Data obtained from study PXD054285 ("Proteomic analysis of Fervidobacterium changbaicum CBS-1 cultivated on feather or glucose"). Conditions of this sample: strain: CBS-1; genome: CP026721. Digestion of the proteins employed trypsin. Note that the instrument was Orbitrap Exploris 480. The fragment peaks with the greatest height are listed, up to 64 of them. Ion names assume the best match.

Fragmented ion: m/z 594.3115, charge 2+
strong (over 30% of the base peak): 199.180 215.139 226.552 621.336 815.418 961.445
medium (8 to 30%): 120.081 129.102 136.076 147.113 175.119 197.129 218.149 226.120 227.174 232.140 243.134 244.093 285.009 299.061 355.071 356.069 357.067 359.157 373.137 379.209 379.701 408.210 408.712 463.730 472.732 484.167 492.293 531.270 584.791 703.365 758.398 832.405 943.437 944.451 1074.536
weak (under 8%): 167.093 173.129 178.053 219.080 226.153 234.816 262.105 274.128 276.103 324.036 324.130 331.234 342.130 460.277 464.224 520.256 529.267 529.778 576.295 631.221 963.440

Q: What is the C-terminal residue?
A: Residue: lysine (K).

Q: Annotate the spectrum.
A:
  129.10 y1-H2O
  147.11 y1
  199.18 a2
  218.15 y2
  227.17 b2
  331.23 y3
  373.14 int EEN
  460.28 y4
  703.37 y6
  832.41 y7
  943.44 y8-H2O
  961.45 y8
  1074.54 y9

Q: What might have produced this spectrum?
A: {"IIEENEEIAK": "high, 99%"}

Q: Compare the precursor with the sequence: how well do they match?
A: m/z calculated: 594.3113. Resulting error: +0.3 ppm.

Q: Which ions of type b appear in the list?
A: b2.

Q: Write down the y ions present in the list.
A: y1, y2, y3, y4, y6, y7, y8 and y9.